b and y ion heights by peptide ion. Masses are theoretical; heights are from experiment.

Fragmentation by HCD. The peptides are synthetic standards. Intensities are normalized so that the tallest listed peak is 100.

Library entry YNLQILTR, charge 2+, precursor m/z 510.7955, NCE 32
175.119 21 y1
276.167 7 y2
278.114 75 b2
389.251 36 y3
391.198 24 b3
502.335 76 y4
630.393 66 y5
743.477 100 y6
857.520 43 y7

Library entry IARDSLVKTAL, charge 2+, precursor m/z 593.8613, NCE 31
132.102 5 y1
185.128 9 b2
203.139 11 y2
304.187 14 y3
341.230 2 b3
432.282 20 y4
442.272 11 b8²⁺
456.257 5 b4
492.795 81 b9²⁺
528.314 56 b10²⁺
531.350 3 y5
537.319 23 y10²⁺
543.289 5 b5
656.373 25 b6
755.441 100 b7
883.536 77 b8
984.584 3 b9

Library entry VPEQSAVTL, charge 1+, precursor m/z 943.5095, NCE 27
197.128 5 b2
233.150 2 y2
326.171 6 b3
454.230 24 b4
541.262 16 b5
612.299 100 b6
618.346 3 y6
711.367 84 b7
747.388 1 y7
812.415 18 b8
844.441 13 y8

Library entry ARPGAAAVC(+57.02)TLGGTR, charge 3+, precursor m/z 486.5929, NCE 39
175.119 20 y1
228.146 9 b2
262.651 6 b6²⁺
276.167 2 y2
298.169 12 b7²⁺
333.188 9 y3
347.703 5 b8²⁺
382.220 3 b4
382.690 1 y7²⁺
390.210 78 y4
453.257 11 b5
503.294 39 y5
524.294 47 b6
595.331 100 b7
604.341 44 y6
694.399 27 b8
764.372 40 y7
854.430 4 b9
863.440 5 y8
955.478 2 b10

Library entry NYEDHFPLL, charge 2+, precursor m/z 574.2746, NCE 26
132.102 100 y1
245.186 5 y2
278.114 6 b2
342.239 5 y3
403.659 3 b6²⁺
452.185 5 b7²⁺
517.253 2 y8²⁺
806.310 11 b6
870.436 12 y7
1016.447 8 b8

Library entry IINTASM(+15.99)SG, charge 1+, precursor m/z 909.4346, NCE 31
163.071 4 y2
227.175 82 b2
310.107 75 y3
341.218 87 b3
397.139 100 y4
442.266 72 b4
468.176 41 y5
513.303 56 b5
569.224 43 y6
600.335 26 b6
683.266 28 y7
747.371 12 b7
796.351 11 y8
834.403 6 b8

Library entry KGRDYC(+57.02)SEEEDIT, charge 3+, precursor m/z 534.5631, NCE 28
120.066 28 y1
233.150 2 y2
457.252 1 b4
498.714 3 b8²⁺
563.235 8 b9²⁺
627.756 8 b10²⁺
685.270 100 b11²⁺
741.812 18 b12²⁺
1369.532 1 b11